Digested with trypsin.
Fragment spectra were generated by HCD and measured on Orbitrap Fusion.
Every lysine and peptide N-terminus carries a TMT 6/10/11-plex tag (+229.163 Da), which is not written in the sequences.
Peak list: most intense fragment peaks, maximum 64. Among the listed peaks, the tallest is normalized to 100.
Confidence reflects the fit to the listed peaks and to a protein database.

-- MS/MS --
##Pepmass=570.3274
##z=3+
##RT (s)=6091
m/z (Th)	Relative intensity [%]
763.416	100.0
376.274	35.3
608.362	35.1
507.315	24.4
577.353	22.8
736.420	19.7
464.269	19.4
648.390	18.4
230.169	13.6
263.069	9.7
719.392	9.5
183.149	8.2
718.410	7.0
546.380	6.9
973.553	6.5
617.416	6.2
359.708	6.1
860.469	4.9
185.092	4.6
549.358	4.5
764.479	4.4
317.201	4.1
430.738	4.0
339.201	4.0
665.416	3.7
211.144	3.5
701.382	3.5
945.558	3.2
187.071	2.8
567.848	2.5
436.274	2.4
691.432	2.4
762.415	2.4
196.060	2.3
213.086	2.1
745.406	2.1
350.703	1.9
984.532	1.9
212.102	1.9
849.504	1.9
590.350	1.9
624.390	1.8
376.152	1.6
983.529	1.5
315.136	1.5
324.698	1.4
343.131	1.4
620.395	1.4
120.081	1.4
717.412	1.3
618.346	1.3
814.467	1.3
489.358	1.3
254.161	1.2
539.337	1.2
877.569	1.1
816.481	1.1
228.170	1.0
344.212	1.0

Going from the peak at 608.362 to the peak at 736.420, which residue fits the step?
Observed 128.058, residue mass 128.059, matched to glutamine (Q).

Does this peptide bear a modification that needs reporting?
None to report.

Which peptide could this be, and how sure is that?
SFIADPLQTMK 99%

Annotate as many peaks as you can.
763.42 [b5]; 376.27 [y1]; 608.36 [y3]; 507.32 [y2]; 577.35 [b3]; 736.42 [y4]; 464.27 [b2]; 648.39 [b4]; 230.17 [cleaved tag]; 719.39 [y4-NH3]; 183.15 [PL-CO internal]; 718.41 [y4-H2O]; 973.55 [b7]; 359.71 [y4-H2O^2]; 860.47 [b6]; 185.09 [DP-CO internal]; 549.36 [a3]; 317.20 [b1]; 339.20 [PLQ internal]; 211.14 [PL internal]; 945.56 [a7]; 187.07 [AD internal]; 436.27 [a2]; 213.09 [DP internal]; 745.41 [b5-H2O]; 849.50 [y5]; 590.35 [y3-H2O]; 620.40 [a4]; 120.08 [F immonium]; 254.16 [y2^2]

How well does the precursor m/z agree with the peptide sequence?
Since the calculated m/z is 570.3285, the error works out to -1.8 ppm.

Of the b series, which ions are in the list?
b1, b2, b3, b4, b5, b6 and b7.

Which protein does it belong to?
RE66761p (Tom70, Q8MT29), residues 239 to 249.